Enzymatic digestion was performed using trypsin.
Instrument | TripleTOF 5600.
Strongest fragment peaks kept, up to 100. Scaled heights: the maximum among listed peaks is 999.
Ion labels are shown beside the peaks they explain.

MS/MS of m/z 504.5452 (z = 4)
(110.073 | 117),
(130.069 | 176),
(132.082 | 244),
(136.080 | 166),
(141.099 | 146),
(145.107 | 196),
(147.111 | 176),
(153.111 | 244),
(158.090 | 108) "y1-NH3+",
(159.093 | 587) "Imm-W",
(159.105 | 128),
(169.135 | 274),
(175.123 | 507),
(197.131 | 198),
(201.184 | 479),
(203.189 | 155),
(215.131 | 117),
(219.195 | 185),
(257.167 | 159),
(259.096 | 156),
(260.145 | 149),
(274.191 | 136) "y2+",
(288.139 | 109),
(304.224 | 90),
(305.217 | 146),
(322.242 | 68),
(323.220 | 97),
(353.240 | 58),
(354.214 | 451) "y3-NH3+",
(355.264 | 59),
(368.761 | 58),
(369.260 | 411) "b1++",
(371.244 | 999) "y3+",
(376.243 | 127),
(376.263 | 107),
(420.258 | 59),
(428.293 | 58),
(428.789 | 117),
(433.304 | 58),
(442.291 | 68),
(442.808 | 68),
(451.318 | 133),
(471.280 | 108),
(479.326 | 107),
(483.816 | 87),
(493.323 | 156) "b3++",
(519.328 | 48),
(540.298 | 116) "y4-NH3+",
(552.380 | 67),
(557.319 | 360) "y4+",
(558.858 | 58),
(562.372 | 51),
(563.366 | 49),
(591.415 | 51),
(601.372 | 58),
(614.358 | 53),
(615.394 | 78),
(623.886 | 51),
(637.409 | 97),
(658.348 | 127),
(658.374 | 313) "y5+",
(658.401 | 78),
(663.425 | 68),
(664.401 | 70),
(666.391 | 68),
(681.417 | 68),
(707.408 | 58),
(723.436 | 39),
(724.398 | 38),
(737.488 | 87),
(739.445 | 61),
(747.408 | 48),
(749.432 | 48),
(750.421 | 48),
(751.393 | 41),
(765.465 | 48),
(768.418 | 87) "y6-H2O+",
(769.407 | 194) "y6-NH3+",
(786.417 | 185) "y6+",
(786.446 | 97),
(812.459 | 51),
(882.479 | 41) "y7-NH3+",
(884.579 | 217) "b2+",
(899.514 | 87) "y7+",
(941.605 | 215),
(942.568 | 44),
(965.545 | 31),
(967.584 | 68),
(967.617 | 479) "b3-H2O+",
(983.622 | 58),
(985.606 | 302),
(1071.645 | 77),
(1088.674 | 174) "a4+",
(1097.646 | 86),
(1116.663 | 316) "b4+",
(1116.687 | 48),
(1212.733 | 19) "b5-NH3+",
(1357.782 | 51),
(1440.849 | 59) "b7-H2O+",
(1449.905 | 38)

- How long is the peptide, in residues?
  A total of 11 residues.

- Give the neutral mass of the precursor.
  A neutral mass of 2014.152 Da follows from (m/z − 1.00728) × 4.

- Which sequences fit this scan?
  [+304.2054]-K[+304.2054]FTMLQTWPVR, very high